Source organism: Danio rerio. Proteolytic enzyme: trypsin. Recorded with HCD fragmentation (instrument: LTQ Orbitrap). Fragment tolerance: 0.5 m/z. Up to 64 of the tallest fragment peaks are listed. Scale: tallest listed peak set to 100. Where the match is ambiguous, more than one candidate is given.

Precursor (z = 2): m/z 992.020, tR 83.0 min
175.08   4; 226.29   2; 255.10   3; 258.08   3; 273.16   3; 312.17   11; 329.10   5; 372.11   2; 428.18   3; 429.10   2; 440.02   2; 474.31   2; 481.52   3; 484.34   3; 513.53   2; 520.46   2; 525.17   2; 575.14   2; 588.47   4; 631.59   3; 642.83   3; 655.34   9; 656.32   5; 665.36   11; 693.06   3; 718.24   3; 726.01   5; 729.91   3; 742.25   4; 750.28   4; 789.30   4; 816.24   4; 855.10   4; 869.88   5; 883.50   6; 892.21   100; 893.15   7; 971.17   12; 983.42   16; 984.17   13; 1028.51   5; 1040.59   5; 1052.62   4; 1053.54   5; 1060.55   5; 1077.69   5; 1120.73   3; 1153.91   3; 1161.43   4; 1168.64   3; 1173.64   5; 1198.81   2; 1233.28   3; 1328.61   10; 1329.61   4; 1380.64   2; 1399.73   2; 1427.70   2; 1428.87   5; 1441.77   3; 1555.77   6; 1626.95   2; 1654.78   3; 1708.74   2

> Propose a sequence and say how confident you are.
AEGPAVERLEFEVQVGPR
Certainty: high, 99%

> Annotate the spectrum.
175.08 = y1, 329.10 = y3, 428.18 = y4, 655.34 = y6, 1060.55 = y9, 1173.64 = y10, 665.36 = y11²⁺, 729.91 = y12²⁺, 892.21 = y16²⁺, 258.08 = b3, 525.17 = b6, 1052.62 = b10, 1328.61 = b12, 1427.70 = b13, 1555.77 = b14, 1654.78 = b15, 255.10 = y2-NH3, 312.17 = y3-NH3, 1441.77 = y12-NH3, 1399.73 = a13, 1329.61 = b12+i

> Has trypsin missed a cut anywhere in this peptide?
Yes, 1; the enzyme did not cut after R8.

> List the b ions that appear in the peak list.
b3, b6, b10, b12, b13, b14 and b15.

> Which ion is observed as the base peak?
The signal at m/z 892.21 is annotated y16²⁺: the last 16 residues (GPAVERLEFEVQVGPR), charge 2+.

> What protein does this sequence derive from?
Vitellogenin 6 precursor (vtg6, A0A8M1NG90), residues 1025 to 1042; number of other genes with the same peptide: 4.